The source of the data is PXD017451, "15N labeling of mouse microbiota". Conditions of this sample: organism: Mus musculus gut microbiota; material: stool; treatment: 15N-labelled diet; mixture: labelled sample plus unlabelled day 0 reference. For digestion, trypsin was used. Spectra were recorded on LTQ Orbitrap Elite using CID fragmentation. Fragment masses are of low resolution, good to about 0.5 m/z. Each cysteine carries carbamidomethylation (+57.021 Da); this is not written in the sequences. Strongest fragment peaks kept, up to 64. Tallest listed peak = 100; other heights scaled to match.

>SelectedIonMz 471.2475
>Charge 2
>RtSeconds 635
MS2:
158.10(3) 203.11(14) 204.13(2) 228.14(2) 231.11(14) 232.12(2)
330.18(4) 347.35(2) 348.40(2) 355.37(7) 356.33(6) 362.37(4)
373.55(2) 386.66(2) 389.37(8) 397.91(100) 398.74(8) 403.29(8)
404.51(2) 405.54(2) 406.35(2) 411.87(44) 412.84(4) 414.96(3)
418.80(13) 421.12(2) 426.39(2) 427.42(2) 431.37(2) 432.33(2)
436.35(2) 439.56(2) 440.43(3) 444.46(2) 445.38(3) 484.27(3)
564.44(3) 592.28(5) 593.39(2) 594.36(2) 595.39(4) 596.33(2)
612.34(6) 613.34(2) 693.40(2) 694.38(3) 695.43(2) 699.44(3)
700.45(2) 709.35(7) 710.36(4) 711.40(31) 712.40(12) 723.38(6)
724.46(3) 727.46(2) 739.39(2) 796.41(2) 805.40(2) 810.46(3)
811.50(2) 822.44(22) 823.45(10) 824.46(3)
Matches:
1. MVVQHNLT, 99%
PTMs: none
Calculated mass: 940.4800 Da
Precursor error: +0.4 ppm
Intensity explained: 42%
Backbone bonds with an ion: 6 of 7
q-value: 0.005
Neutral mass: 940.480 Da
Peptide ends: one end was not made by the enzyme
Order not shown by the fragments: H5-N6
Peak annotations: {"y(4)": 484.27, "y(5)": 612.34, "y(6)": 711.40, "y(7)": 810.46, "b(2)": 231.11, "b(6)": 709.35, "b(7)": 822.44, "b(7) 2+": 411.87, "y(6)-H2O": 693.40, "y(6)-NH3": 694.38, "a(2)": 203.11, "y(5) isotope": 613.34, "y(6)-NH3 isotope": 695.43, "b(6) isotope": 710.36, "y(6) isotope": 712.40, "y(7) isotope": 811.50, "b(7) isotope": 823.45}